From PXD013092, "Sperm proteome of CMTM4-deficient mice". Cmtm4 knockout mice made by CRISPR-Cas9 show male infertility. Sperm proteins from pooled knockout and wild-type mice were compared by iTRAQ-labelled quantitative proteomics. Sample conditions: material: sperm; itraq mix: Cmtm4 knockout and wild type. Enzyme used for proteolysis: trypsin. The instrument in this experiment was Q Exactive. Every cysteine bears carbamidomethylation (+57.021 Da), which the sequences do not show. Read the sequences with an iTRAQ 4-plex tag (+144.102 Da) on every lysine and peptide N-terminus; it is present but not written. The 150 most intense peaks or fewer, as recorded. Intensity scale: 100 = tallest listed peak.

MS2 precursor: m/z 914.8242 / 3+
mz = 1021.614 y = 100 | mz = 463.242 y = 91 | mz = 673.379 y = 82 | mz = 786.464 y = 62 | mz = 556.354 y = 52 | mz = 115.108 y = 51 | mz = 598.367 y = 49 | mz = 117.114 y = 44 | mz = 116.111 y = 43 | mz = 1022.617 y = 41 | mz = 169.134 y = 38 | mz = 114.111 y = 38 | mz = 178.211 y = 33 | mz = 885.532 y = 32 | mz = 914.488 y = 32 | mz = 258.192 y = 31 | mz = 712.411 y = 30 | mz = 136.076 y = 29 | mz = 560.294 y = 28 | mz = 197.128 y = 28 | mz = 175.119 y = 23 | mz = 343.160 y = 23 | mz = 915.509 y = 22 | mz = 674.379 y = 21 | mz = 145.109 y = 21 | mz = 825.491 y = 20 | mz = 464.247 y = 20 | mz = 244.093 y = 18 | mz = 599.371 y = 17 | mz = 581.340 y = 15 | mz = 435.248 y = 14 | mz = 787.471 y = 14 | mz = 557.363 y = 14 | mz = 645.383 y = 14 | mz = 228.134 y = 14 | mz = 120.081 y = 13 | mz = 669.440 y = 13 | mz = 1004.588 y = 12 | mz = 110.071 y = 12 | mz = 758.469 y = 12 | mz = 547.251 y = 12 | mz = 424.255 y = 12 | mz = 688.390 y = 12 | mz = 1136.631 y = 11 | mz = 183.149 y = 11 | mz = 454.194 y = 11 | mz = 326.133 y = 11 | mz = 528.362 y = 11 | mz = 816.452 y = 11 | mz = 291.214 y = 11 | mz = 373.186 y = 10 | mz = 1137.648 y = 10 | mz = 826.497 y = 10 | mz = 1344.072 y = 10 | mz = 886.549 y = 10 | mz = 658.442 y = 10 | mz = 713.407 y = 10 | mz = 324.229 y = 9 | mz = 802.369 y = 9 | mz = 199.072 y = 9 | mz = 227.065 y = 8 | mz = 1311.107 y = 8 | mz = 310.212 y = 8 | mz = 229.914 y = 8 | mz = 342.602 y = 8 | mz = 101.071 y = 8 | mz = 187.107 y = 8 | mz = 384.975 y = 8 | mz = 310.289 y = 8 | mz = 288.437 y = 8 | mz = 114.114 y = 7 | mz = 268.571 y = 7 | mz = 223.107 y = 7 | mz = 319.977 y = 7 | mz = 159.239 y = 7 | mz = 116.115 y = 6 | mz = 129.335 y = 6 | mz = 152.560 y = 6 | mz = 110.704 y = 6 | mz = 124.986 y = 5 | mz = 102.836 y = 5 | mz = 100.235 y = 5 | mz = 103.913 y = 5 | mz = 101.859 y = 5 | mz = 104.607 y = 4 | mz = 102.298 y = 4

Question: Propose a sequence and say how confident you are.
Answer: FGNPLLVQDVESYDPVLNPVLNR, 99%

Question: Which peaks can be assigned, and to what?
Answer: 1021.614 is y9; 463.242 is b3; 673.379 is b5; 786.464 is b6; 115.108 is tag reporter; 598.367 is y5; 117.114 is tag reporter; 116.111 is tag reporter; 1022.617 is y9 M+1; 169.134 is int(PV-CO); 114.111 is tag reporter; 885.532 is b7; 712.411 is y6; 136.076 is Y immonium; 560.294 is b4; 197.128 is int(PV); 175.119 is y1; 343.160 is int(VQD); 674.379 is b5 M+1; 145.109 is whole tag; 825.491 is y7; 464.247 is b3 M+1; 244.093 is int(QD); 599.371 is y5 M+1; 581.340 is y5-NH3; 435.248 is a3; 787.471 is b6 M+1; 645.383 is a5; 228.134 is int(VQ); 120.081 is F immonium; 1004.588 is y9-NH3; 758.469 is a6; 424.255 is int(PVLN); 826.497 is y7 M+1; 324.229 is int(PLL); 310.212 is int(PVL); 101.071 is Q immonium; 114.114 is tag reporter; 116.115 is tag reporter

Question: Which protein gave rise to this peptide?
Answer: Cytoplasmic dynein 1 heavy chain 1 (Dync1h1, Q9JHU4), residues 3627 to 3649.

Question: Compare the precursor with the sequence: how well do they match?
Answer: Calculated m/z: 914.8243; error: -0.1 ppm.

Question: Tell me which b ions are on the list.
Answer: b3, b4, b5, b6 and b7.

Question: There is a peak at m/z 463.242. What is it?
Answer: It is b3 at m/z 463.242: the first 3 residues (FGN), charge 1+.